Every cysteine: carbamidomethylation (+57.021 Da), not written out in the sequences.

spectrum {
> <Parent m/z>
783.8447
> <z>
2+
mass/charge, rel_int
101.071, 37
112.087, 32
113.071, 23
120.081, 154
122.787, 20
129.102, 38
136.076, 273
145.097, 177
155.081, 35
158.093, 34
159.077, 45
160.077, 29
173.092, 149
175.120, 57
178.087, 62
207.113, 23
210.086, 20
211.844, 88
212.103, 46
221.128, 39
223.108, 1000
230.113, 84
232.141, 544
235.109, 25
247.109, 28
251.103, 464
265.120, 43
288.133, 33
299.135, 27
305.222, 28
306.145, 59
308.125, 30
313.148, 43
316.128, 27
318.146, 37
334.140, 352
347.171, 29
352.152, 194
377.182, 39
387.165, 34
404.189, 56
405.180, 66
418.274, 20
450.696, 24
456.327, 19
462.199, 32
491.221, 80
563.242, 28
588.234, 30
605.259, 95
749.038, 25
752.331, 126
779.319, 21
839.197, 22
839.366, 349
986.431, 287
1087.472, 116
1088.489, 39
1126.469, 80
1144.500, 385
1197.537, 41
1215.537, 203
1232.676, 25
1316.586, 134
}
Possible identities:
- SYTAGTFSFNSGDGR - 99%
Modified residues: none
Monoisotopic mass: 1565.6746 Da
Precursor error: +0.1 ppm
Intensity explained: 88%
Bond coverage: 13 of 14
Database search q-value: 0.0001
Protein match: UvrABC system protein A (uvrA2, Q0K0W6)
Organism: Cupriavidus necator
Precursor neutral mass: 1565.675 Da
Annotated peaks: y1 175.120 | y2 232.141 | y3 347.171 | y4 404.189 | y5 491.221 | y6 605.259 | y7 752.331 | y8 839.366 | y9 986.431 | y10 1087.472 | y11 1144.500 | y12 1215.537 | y13 1316.586 | b2 251.103 | b3 352.152 | y1-NH3 158.093 | y4-NH3 387.165 | y6-NH3 588.234 | y12-H2O 1197.537 | b3-H2O 334.140 | b4-H2O 405.180 | b5-H2O 462.199 | b6-H2O 563.242 | a2 223.108 | int TA-CO 145.097 | int TA-H2O 155.081 | int GT 159.077 | int TA 173.092 | int FS-CO 207.113 | int TAG-H2O 212.103 | int TAG 230.113 | int FS 235.109 | int YT-H2O 247.109 | int YT 265.120 | int GTF-H2O 288.133 | int GTF 306.145 | int AGTF 377.182 | imm. R-NH3 112.087 | imm. F 120.081 | imm. Y 136.076

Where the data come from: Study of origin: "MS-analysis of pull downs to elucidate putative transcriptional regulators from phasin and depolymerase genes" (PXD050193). The sample material stems from Cupriavidus necator H16. Experimental condition: strain: Re2058/pCB113 (derived from H16); material: promoter pull-down eluate from crude protein extract; medium: mineral salts medium with canola oil and urea; treatment: promoter DNA pull-down. Enzyme used for proteolysis: trypsin. Acquired on Q Exactive HF. Fragment peaks have been charge-reduced to 1+ wherever their charge could be determined.